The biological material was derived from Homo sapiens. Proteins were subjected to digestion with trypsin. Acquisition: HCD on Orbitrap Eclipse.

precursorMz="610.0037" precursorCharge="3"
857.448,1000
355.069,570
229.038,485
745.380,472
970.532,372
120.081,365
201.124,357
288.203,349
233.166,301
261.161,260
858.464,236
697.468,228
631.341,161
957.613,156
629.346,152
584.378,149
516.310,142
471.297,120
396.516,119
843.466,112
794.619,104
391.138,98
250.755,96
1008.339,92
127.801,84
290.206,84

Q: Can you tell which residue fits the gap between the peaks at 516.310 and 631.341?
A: The interval measures 115.031 and matches aspartate (D), residue mass 115.027.

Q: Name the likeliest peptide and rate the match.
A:
1. DIFRPLDILNDLDLR: 0.99

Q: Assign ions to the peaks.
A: 120.08 is imm F, 201.12 is a2, 233.17 is internal IF-CO, 261.16 is internal IF, 288.20 is y2, 516.31 is y4, 629.35 is b5, 631.34 is y5, 745.38 is y6, 857.45 is b7, 858.46 is y7, 970.53 is b8

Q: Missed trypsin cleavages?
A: No, none.